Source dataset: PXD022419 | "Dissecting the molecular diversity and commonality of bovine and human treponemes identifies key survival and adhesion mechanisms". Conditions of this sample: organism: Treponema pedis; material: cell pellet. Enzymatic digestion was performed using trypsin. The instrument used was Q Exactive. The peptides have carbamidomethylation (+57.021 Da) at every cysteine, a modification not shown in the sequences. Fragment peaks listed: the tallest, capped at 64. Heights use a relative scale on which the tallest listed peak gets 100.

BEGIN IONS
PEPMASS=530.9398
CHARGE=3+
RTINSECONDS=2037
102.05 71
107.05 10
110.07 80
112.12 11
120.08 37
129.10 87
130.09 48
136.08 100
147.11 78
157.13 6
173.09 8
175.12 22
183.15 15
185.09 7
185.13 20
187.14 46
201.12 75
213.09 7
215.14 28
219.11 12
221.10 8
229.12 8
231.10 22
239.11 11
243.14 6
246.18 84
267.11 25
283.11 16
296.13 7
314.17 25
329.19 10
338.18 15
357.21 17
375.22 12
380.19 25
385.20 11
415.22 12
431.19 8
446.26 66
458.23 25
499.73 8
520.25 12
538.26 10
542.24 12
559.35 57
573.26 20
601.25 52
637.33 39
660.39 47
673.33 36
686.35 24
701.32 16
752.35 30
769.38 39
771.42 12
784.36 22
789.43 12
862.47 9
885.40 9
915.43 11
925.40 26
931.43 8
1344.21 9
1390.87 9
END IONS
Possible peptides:
1. IEHTGYTETLAEVK: high
Calculated monoisotopic mass: 1589.7937 Da
Share of listed intensity explained: 68%
Bonds covered: 11 of 13
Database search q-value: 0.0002
Protein: Lipoprotein (TPE_1487, S5ZN13)
Location: 272-285
Observed mass: 1589.798 Da
Identified fragments: 102.05 immonium E; 110.07 immonium H; 129.10 y1-H2O; 130.09 y1-NH3; 136.08 immonium Y; 147.11 y1; 157.13 int. LA-CO; 185.13 int. LA; 201.12 int. EV-CO; 213.09 int. TE-H2O; 215.14 a2; 221.10 int. HT-H2O; 229.12 int. EV; 231.10 int. TE; 239.11 int. HT; 243.14 b2; 246.18 y2; 267.11 int. EH; 296.13 int. HTG; 314.17 int. LAE; 357.21 y3-H2O; 375.22 y3; 380.19 b3; 415.22 int. ETLA; 446.26 y4; 520.25 b5-H2O; 538.26 b5; 559.35 y5; 660.39 y6; 673.33 b12^2+; 701.32 b6; 771.42 y7-H2O; 784.36 b7-H2O; 789.43 y7; 931.43 b8